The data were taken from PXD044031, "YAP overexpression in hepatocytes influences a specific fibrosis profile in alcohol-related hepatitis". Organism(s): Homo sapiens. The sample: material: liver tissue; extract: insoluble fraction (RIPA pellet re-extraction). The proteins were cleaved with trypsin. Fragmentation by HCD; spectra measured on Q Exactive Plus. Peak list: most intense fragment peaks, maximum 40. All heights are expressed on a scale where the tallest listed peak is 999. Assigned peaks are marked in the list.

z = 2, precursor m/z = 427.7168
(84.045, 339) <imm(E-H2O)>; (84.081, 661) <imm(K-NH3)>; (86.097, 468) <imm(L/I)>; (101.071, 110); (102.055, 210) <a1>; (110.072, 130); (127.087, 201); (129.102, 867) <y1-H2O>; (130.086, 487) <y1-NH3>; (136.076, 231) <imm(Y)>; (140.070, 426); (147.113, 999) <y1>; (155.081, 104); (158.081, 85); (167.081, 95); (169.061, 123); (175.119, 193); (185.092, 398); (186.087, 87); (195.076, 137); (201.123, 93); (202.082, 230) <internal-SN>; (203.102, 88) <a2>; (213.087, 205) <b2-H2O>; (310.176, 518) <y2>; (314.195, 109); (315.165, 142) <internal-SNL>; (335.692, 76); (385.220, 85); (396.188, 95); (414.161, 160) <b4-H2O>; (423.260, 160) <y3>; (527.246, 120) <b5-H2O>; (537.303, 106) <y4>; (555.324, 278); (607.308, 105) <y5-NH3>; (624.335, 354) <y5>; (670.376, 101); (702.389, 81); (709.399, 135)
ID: ETSNLYK 0.99
Modifications: none; Elemental formula: C37H59N9O14; Precursor mass error: +1.1 ppm; Intensity explained: 67%; Cleavages seen: 5 of 6; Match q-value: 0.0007; Order not shown by the fragments: E1-T2